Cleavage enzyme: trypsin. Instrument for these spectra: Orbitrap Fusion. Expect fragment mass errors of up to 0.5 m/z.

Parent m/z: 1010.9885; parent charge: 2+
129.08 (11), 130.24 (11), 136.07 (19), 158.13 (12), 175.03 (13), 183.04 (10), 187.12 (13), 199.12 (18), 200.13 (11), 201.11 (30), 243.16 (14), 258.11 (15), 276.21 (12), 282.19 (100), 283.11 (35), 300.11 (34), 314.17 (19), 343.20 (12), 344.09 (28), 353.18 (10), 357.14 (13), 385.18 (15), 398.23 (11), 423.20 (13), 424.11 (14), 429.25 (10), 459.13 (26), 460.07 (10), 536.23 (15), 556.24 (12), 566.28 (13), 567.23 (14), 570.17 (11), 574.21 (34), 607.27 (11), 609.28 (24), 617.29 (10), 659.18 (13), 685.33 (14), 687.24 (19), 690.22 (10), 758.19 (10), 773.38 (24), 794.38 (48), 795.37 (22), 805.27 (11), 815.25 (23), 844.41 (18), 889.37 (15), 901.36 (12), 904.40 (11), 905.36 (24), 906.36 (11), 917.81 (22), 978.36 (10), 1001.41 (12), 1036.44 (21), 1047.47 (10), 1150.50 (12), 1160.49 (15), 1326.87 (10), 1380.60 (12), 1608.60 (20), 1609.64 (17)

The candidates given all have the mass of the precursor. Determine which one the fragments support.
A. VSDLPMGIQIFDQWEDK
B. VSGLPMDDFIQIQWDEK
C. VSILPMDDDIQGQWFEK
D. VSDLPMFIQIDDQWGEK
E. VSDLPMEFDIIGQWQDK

Option C: VSILPMDDDIQGQWFEK. Matches among the b and y ions: 3 for A, 6 for B, 11 for C, 4 for D and 3 for E.

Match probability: 99%
Fragment assignments: 282.19 is b3-H2O, 794.38 is y6, 300.11 is b3, 609.28 is y4, 905.36 is y7-NH3, 795.37 is y6 M+1, 917.81 is y15²⁺, 1608.60 is y13, 1609.64 is y13 M+1, 258.11 is y2-H2O, 385.18 is a4, 187.12 is b2, 423.20 is y3, 1380.60 is y11, 1150.50 is y9, 276.21 is y2, 129.08 is y1-H2O, 906.36 is y7-NH3 M+1, 904.40 is y7-H2O